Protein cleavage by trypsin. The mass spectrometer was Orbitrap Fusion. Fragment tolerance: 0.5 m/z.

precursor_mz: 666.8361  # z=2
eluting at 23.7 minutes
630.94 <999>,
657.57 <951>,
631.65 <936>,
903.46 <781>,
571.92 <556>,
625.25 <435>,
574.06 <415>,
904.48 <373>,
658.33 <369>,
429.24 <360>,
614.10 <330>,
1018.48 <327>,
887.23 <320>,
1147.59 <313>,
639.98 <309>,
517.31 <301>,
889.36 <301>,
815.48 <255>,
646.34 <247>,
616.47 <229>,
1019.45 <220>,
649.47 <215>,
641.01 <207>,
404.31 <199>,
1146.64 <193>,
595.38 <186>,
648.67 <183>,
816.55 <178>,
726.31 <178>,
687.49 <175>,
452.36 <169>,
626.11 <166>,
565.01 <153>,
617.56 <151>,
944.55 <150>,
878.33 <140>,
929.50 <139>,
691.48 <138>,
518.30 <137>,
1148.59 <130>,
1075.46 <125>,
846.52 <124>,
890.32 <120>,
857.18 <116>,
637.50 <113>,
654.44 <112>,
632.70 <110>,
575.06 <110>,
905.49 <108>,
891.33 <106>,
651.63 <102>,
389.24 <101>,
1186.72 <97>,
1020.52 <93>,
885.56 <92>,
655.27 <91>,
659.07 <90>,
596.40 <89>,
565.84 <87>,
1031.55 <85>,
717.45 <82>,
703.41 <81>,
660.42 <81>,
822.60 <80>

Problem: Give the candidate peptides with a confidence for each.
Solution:
- VSDSEQAVLDAAK | secure

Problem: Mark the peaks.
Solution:
| m/z | ion |
|---|---|
| 657.57 | parent-H2O++ |
| 574.06 | y11++ |
| 517.31 | y5 |
| 815.48 | y8 |
| 646.34 | b6 |
| 616.47 | y6 |
| 404.31 | y4 |
| 1146.64 | y11 |
| 687.49 | y7 |
| 944.55 | y9 |
| 929.50 | b9 |
| 518.30 | b5 |
| 389.24 | b4 |
| 1186.72 | b12 |
| 1031.55 | y10 |
| 717.45 | b7 |

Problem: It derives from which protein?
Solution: FAD-binding oxidoreductase (PTZ04_11150, A0ABT5UPD2), residues 19 to 31 (not unique: other genes encoding it, 2).

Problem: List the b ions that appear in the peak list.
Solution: b4, b5, b6, b7, b9 and b12.